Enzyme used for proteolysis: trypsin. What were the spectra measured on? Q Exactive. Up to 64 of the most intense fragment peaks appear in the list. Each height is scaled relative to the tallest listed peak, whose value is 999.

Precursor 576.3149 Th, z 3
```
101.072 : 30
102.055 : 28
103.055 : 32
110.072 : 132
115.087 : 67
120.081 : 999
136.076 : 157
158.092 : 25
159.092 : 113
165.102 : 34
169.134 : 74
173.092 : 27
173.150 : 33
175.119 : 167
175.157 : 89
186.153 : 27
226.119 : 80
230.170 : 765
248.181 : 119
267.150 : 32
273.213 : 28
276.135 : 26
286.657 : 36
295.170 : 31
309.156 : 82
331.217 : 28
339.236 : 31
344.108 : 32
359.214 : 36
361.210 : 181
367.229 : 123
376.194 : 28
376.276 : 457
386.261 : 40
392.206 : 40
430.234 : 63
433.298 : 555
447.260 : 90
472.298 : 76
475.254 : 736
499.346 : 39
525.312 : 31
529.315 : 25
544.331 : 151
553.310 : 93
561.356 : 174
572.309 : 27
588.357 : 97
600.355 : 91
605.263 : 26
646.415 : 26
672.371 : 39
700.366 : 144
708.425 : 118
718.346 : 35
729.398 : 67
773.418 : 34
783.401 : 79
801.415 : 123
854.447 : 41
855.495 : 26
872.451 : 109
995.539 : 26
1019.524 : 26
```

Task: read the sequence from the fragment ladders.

Precursor neutral mass is 1725.923 Da (m/z 576.3149, charge state 3+).

We read the y series from the C-terminus, starting from water plus a proton (19.018):
y1 376.276: +357.258 = K(+229.16)
y2 433.298: +57.022 = G
y3 561.356: +128.058 = Q
y4 708.425: +147.069 = F
y5 855.495: +147.070 = F
Final y -> MH+: 871.44 = a gap, left open

b series, reading in from the N-terminus, initial value a proton (1.007):
b1 361.210: +360.203 = M with the terminal +229.16
b2 475.254: +114.044 = N
b3 572.309: +97.055 = P
b4 700.366: +128.057 = Q
b5 801.415: +101.049 = T
b6 872.451: +71.036 = A
b7 1019.524: +147.073 = F

The matched sequence, [+229.1629]-MNPQTAFFQGK[+229.1629], has a theoretical mass of 1725.928 Da.

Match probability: 0.99
Identified fragments:
101.072 imm(Q)
120.081 imm(F)
173.092 int TA
226.119 int PQ
230.170 whole tag
276.135 int FQ
361.210 b1
376.276 y1
433.298 y2
447.260 a2
475.254 b2
544.331 y3-NH3
561.356 y3
572.309 b3
672.371 a4
700.366 b4
708.425 y4
773.418 a5
783.401 b5-H2O
801.415 b5
854.447 b6-H2O
855.495 y5
872.451 b6
1019.524 b7